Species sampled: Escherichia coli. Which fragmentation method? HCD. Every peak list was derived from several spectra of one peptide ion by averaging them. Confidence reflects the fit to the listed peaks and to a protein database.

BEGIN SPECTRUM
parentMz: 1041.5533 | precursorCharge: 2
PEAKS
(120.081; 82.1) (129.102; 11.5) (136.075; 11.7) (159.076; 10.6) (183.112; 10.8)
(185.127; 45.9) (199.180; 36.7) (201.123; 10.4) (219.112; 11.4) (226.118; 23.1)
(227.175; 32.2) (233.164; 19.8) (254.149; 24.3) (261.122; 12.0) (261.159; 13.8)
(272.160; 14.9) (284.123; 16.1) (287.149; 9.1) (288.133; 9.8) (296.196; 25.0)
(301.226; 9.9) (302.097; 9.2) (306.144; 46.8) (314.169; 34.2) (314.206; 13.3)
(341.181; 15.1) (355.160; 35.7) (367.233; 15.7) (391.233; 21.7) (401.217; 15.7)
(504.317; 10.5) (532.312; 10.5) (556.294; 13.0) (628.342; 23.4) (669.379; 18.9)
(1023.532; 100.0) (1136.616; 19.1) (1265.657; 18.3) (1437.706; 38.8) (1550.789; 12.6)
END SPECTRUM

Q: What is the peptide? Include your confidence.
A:
#1 ILSAFIGDEIPQEILEER(+10) (99%)

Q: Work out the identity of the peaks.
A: 185.127 is y1 | 314.169 is y2 | 556.294 is y4 | 669.379 is y5 | 1023.532 is y8 | 1136.616 is y9 | 1265.657 is y10 | 1437.706 is y12 | 1550.789 is y13 | 227.175 is b2 | 314.206 is b3 | 532.312 is b5 | 296.196 is b3-H2O | 367.233 is b4-H2O | 199.180 is a2 | 504.317 is a5 | 159.076 is internal SA | 183.112 is internal LS-H2O | 201.123 is internal LS | 219.112 is internal AF | 226.118 is internal PQ | 233.164 is internal FI-CO | 254.149 is internal LSA-H2O | 261.159 is internal FI | 272.160 is internal LSA | 288.133 is internal SAF-H2O | 302.097 is internal GDE | 306.144 is internal SAF | 355.160 is internal PQE | 120.081 is imm(F)

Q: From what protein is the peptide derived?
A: Threonine synthase (thrC, P00934), residues 58 to 75.

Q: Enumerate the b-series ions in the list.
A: b2, b3 and b5.